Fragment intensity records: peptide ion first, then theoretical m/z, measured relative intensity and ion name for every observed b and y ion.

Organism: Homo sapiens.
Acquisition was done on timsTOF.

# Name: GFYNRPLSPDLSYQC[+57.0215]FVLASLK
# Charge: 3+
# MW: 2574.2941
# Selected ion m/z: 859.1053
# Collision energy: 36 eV
531.350; 60 [y5] / 614.823; 83 [y10^2]
630.419; 43 [y6] / 630.822; 67 [b11^2]
674.338; 85 [b12^2] / 777.487; 56 [y7]
820.921; 100 [y14^2] / 848.441; 96 [b7]
935.473; 51 [b8] / 937.518; 76 [y8]
1065.576; 10 [y9] / 1147.553; 63 [b10]

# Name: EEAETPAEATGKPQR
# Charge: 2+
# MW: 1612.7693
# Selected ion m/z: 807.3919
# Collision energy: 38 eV
330.130; 56 [b3] / 400.230; 9 [y3]
459.172; 62 [b4] / 560.220; 21 [b5]
585.347; 61 [y5] / 686.394; 59 [y6]
728.310; 72 [b7] / 757.432; 100 [y7]
857.352; 33 [b8] / 886.474; 55 [y8]
928.389; 50 [b9] / 957.511; 42 [y9]
1054.564; 61 [y10] / 1155.612; 24 [y11]

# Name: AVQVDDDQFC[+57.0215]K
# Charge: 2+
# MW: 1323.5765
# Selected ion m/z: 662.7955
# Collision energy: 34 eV
299.171; 100 [b3] / 307.143; 62 [y2]
454.212; 51 [y3] / 697.297; 71 [y5]
812.324; 64 [y6] / 927.351; 99 [y7]
1018.448; 66 [b9] / 1026.420; 85 [y8]
1154.478; 52 [y9]

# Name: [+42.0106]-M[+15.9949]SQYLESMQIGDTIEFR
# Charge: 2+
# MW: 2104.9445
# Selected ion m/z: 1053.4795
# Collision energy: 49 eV
451.230; 100 [y3] / 564.314; 62 [y4]
665.362; 32 [y5] / 780.389; 33 [y6]
837.410; 77 [y7] / 950.494; 17 [y8]
1078.553; 75 [y9] / 1296.625; 21 [y11]
1425.668; 21 [y12] / 1538.752; 41 [y13]

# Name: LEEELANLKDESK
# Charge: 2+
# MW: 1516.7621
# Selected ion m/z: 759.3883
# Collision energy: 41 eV
243.134; 48 [b2] / 372.177; 55 [b3]
478.214; 79 [y4] / 501.219; 41 [b4]
606.309; 49 [y5] / 614.303; 35 [b5]
719.393; 43 [y6] / 833.436; 47 [y7]
904.473; 100 [y8] / 1017.557; 44 [y9]
1146.600; 26 [y10] / 1284.632; 49 [b11]

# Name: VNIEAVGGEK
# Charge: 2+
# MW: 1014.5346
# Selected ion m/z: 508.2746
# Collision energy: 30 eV
390.198; 56 [y4] / 489.267; 69 [y5]
560.304; 34 [y6] / 626.351; 100 [b6]
689.346; 42 [y7] / 802.430; 91 [y8]
916.473; 69 [y9]

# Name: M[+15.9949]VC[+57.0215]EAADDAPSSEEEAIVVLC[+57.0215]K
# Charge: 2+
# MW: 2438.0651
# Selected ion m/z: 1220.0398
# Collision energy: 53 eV
307.143; 59 [y2] / 407.142; 49 [b3]
420.228; 60 [y3] / 519.296; 63 [y4]
536.184; 99 [b4] / 607.221; 79 [b5]
618.364; 53 [y5] / 678.259; 97 [b6]
731.448; 69 [y6] / 793.286; 52 [b7]
908.312; 100 [b8] / 931.528; 14 [y8]
979.350; 67 [b9] / 1060.571; 55 [y9]
1363.677; 26 [y12] / 1379.509; 22 [b13]
1460.730; 49 [y13]

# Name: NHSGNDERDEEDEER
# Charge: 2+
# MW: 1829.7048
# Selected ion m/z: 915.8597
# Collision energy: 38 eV
433.204; 38 [y3] / 548.231; 32 [y4]
625.232; 100 [b6] / 677.274; 36 [y5]
1398.515; 11 [b12]

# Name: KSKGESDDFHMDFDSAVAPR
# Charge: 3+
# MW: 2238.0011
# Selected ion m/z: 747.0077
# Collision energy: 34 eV
566.257; 46 [b10^2] / 600.346; 27 [y6]
623.288; 63 [y11^2] / 631.777; 45 [b11^2]
847.379; 31 [b8] / 862.442; 45 [y8]
948.397; 7 [y17^2] / 948.907; 100 [b17^2]
977.469; 24 [y9] / 994.448; 25 [b9]
1108.509; 37 [y10]

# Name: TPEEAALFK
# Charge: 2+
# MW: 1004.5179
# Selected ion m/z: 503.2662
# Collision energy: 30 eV
407.265; 92 [y3] / 478.302; 48 [y4]
528.230; 27 [b5] / 549.340; 67 [y5]
599.267; 38 [b6] / 678.382; 42 [y6]
712.351; 34 [b7] / 807.425; 43 [y7]
859.420; 21 [b8] / 904.477; 100 [y8]

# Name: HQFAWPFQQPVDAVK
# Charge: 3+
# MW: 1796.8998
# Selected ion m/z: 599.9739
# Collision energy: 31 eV
266.125; 40 [b2] / 335.658; 40 [b5^2]
432.245; 41 [y4] / 484.230; 62 [b4]
531.314; 26 [y5] / 564.806; 15 [y10^2]
628.366; 75 [y6] / 670.310; 58 [b5]
756.425; 70 [y7] / 767.362; 8 [b6]
884.484; 100 [y8] / 914.431; 19 [b7]
1031.552; 33 [y9] / 1128.605; 27 [y10]

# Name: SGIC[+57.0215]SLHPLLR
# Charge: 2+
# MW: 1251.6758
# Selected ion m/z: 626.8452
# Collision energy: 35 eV
258.145; 33 [b3] / 401.287; 23 [y3]
418.175; 77 [b4] / 498.340; 100 [y4]
505.208; 43 [b5] / 618.292; 63 [b6]
635.399; 75 [y5] / 748.483; 17 [y6]
755.350; 11 [b7] / 835.515; 50 [y7]
852.403; 16 [b8] / 965.487; 27 [b9]
995.545; 31 [y8] / 1108.630; 26 [y9]

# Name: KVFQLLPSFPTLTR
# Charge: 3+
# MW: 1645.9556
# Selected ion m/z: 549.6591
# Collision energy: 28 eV
308.694; 41 [b5^2] / 459.756; 100 [y8^2]
530.813; 71 [b9^2] / 587.351; 84 [y5]
616.382; 70 [b5] / 729.466; 35 [b6]
734.420; 66 [y6] / 821.452; 59 [y7]
913.551; 17 [b8] / 918.504; 64 [y8]
1060.619; 19 [b9]

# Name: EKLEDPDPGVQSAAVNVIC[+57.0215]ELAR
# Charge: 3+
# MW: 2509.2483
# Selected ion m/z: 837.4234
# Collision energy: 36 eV
246.156; 52 [y2] / 359.240; 37 [y3]
381.202; 24 [y6^2] / 488.283; 46 [y4]
500.271; 43 [b4] / 537.292; 40 [y9^2]
604.793; 54 [b11^2] / 615.298; 40 [b5]
648.309; 52 [b12^2] / 648.313; 16 [y5]
683.828; 59 [b13^2] / 715.875; 19 [y13^2]
719.346; 37 [b14^2] / 761.397; 52 [y6]
768.881; 100 [b15^2] / 825.902; 44 [b16^2]
827.378; 36 [b7] / 842.446; 41 [y16^2]
860.466; 56 [y7] / 875.436; 68 [b17^2]
948.486; 49 [y18^2] / 974.509; 24 [y8]
1005.999; 51 [y19^2] / 1011.994; 37 [b19^2]
1070.521; 6 [y20^2] / 1073.577; 71 [y9]
1080.521; 29 [b10] / 1144.614; 13 [y10]
1430.742; 7 [y13]